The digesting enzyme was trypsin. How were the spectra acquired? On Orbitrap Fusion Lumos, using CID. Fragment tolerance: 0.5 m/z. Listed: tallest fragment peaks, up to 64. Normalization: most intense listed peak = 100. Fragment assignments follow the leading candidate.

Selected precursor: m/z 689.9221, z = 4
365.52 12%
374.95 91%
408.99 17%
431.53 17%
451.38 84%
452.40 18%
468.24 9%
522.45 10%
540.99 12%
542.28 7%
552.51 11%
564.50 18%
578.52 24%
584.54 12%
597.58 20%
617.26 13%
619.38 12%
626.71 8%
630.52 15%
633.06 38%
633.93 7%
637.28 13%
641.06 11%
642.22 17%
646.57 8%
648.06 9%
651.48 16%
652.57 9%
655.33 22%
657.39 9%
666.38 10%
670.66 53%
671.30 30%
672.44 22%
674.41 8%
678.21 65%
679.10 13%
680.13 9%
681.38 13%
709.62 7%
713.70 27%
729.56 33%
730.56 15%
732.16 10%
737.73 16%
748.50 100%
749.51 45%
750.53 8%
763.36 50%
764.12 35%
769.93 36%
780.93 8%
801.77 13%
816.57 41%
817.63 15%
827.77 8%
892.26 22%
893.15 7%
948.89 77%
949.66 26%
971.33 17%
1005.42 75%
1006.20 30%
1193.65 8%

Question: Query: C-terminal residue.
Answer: K = lysine.

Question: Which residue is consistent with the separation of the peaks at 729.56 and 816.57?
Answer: The two peaks differ by 87.01; this matches serine (S), residue mass 87.03.

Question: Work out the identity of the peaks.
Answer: 451.38 -> y1 +K[TMTpro] | 564.50 -> y2 +L | 651.48 -> y3 +S | 748.50 -> y4 +P | 374.95 -> y4 2+ | 431.53 -> y5 2+ +L | 552.51 -> y7 2+ +EI | 737.73 -> y11 2+ | 801.77 -> y12 2+ +Q | 971.33 -> y15 2+ +PEL | 630.52 -> b3 +[TMTpro]-VLL | 729.56 -> b4 +V | 816.57 -> b5 +S | 678.21 -> b10 2+ | 713.70 -> b11 2+ +A | 763.36 -> b12 2+ +V | 827.77 -> b13 2+ +E | 892.26 -> b14 2+ +E | 948.89 -> b15 2+ +I | 1005.42 -> b16 2+ +L | 452.40 -> y1 M+1 | 652.57 -> y3 M+1 | 730.56 -> b4 M+1 | 749.51 -> y4 M+1 | 817.63 -> b5 M+1

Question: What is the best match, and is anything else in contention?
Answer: [TMTpro]-VLLVSPELQAAVEEILPSLK[TMTpro] (very high)

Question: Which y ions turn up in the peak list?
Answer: y1, y2, y3, y4, y5, y7, y11, y12 and y15.